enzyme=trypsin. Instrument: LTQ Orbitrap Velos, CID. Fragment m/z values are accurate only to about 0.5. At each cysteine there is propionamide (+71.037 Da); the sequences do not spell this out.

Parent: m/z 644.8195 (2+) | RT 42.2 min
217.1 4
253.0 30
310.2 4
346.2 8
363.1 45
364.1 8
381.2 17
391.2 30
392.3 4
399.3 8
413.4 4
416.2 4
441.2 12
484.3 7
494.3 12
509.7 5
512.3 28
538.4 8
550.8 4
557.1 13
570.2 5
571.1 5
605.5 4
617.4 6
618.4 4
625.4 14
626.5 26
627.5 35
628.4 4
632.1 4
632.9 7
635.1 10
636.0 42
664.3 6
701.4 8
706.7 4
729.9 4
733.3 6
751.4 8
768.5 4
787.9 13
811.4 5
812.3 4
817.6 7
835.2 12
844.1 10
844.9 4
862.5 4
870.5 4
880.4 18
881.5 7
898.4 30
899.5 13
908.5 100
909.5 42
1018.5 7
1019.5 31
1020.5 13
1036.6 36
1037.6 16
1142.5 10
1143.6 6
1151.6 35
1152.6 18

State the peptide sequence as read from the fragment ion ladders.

Neutral mass 1287.624 Da (precursor m/z 644.8195, 2+).

y series | from C-terminus | start H2O + H+ (19.018):
y(n) 391.2: +372.2 = a mass that would fit W + W
y(n) 538.4: +147.2 = F
y(n) 625.4: +87.0 = S
y(n) 811.4: +186.0 = maybe W, or A + D, or E + G, or S + V; order not shown
y(n) 908.5: +97.1 = P
y(n) 1036.6: +128.1 = K/Q
y(n) 1151.6: +115.0 = D
From the final y ion to the whole peptide (MH+): 137.0 = H

Start at 1.007 (a proton) and follow the b series from the N-terminus:
b2 253.0: +252.0 = maybe D + H; order not shown
b3 381.2: +128.2 = K/Q
b(n) 664.3: +283.1 = maybe P + W; order not shown
b(n) 751.4: +87.1 = S
b(n) 898.4: +147.0 = F
b(n) 1142.5: +244.1 = maybe D + E, or F + P, or L/I + M, or M(+15.99) + P; order not shown
How far from the last b ion to MH+ minus water? 128.1 = K/Q

The steps fix HD(K/Q)P[gap 186.0]SF[gap 244.1](K/Q), where a mass stands for residues that they leave open.

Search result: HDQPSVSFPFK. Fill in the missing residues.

- SV: calculated 186.100, observed 186.0
- PF: calculated 244.121, observed 244.1
Whole peptide: calculated 1287.625 Da, measured 1287.624.

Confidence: confident, 99%
Explained peaks: 908.5 (y8) | 363.1 (b3-H2O) | 909.5 (y8 isotope) | 636.0 (p-H2O++) | 1036.6 (y9) | 1151.6 (y10) | 1019.5 (y9-NH3) | 898.4 (b8) | 391.2 (y3) | 253.0 (b2) | 1152.6 (y10 isotope) | 880.4 (b8-H2O) | 381.2 (b3) | 1037.6 (y9 isotope) | 625.4 (y5) | 1020.5 (y9-NH3 isotope) | 899.5 (b8 isotope) | 1142.5 (b10) | 751.4 (b7) | 538.4 (y4) | 1018.5 (y9-H2O) | 664.3 (b6) | 1143.6 (b10 isotope) | 733.3 (b7-H2O) | 811.4 (y7) | 392.3 (y3 isotope)